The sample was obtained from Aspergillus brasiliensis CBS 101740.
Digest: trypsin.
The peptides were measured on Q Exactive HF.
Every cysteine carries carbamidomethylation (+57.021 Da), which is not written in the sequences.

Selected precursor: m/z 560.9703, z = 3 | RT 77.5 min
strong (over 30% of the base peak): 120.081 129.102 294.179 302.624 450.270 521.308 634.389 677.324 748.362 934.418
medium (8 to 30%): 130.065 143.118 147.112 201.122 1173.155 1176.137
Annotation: 147.112 [y1 +K], 294.179 [y2 +F], 450.270 [y4 +GV], 521.308 [y5 +A], 634.389 [y6 +L], 677.324 [b7], 748.362 [b8 +A], 934.418 [b10 +AD], 129.102 [y1-18], 120.081 [imm(F)]
Suggested sequence: GGFKDTAAADLLAGVFK (99%)
Modifications: none | Monoisotopic mass: 1679.8883 Da | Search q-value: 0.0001